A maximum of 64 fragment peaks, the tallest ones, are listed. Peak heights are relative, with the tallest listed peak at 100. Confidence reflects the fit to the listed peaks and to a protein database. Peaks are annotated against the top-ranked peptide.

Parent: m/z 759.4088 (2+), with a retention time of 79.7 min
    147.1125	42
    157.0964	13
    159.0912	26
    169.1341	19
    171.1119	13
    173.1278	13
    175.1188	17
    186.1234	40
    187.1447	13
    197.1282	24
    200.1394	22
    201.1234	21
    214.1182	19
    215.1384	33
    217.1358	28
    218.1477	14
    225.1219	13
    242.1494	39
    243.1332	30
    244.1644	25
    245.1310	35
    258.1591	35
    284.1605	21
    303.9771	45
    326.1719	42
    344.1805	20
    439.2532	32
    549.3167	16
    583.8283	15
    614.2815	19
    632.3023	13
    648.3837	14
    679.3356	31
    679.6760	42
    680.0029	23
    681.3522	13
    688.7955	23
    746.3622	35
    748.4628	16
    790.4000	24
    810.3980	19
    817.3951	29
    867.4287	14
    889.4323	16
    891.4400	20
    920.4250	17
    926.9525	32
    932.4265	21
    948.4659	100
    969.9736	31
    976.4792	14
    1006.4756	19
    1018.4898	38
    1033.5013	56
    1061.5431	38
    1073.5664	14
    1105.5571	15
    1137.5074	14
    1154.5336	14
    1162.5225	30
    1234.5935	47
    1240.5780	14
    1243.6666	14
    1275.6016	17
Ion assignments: y1 +K (147.1125); y2 +A (218.1477); y9 (891.4400); y10 +G (948.4659); y11 +L (1061.5431); b2 +EL (243.1332); b3 +T (344.1805); y2-H2O (200.1394); y2-NH3 (201.1234); b2-H2O (225.1219); b3-H2O (326.1719); b4-H2O (439.2532); a2 (215.1384)
First choice: ELTLLGTADDISAAK, almost certain, 99%
Modified residues: none; Calculated mass: 1516.7985 Da; Bond coverage: 7 of 14; Species: Bos taurus; Order taken from the database: E1-L2, T7-A13

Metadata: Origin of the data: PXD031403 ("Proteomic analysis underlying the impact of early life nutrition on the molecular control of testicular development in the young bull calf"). The specimen is from Bos taurus. The digest was prepared with trypsin. Measured on Q Exactive (HCD).